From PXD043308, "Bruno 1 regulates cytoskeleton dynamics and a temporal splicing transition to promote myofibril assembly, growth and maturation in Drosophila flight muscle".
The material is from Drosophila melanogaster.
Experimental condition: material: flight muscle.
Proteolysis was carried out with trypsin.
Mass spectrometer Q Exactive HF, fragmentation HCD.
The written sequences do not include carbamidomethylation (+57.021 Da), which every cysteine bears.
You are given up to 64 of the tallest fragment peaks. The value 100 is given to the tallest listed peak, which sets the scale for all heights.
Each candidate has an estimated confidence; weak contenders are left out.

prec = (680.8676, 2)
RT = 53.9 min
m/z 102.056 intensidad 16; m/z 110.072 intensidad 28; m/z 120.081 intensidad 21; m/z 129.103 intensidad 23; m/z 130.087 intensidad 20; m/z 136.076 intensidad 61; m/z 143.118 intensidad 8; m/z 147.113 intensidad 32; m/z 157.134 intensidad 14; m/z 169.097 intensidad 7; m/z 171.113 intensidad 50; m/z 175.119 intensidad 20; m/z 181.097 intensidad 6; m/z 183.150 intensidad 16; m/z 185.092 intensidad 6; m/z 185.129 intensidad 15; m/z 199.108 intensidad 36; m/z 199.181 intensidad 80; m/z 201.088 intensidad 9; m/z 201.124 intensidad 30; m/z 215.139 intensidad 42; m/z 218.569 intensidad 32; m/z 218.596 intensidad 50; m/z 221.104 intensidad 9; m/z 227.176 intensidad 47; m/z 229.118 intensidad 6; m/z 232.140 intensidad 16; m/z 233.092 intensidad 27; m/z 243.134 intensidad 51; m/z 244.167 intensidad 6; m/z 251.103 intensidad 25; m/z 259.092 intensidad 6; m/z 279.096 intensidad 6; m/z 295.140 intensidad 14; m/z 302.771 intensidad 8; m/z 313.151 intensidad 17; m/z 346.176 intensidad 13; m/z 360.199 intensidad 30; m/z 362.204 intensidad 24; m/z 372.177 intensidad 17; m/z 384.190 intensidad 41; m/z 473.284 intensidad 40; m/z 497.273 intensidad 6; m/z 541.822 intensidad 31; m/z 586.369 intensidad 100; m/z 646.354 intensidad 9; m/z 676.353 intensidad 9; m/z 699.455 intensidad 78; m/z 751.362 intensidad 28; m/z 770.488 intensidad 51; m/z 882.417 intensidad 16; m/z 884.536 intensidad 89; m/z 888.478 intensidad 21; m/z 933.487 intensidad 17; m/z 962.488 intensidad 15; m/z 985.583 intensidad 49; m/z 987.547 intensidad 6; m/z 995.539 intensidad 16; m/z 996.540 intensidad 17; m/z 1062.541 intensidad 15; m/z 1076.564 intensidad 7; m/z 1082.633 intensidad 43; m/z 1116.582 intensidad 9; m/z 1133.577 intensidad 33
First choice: YDPTNAILLQGR (99%)
Modifications: none
Elemental formula: C60H97N17O19
Calculated mass: 1359.7147 Da
Share of listed intensity explained: 42%
Bonds covered: 10 of 11
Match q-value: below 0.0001
Protein match: Stress-induced-phosphoprotein 1 (Stip1, Q9VPN5)
Position in protein: 101-112
Taxon: Drosophila melanogaster
Order taken from the database: Y1-D2
Peak identities:
586.37 → y5+
884.54 → y8+
699.46 → y6+
136.08 → immonium Y
770.49 → y7+
985.58 → y9+
1082.63 → y10+
384.19 → int(PTNA)
473.28 → y4+
541.82 → y10++
360.20 → y3+
251.10 → a2+
175.12 → y1+
313.15 → int(PTN)
232.14 → y2+
295.14 → int(PTN-H2O)
279.10 → b2+
497.27 → int(PTNAI)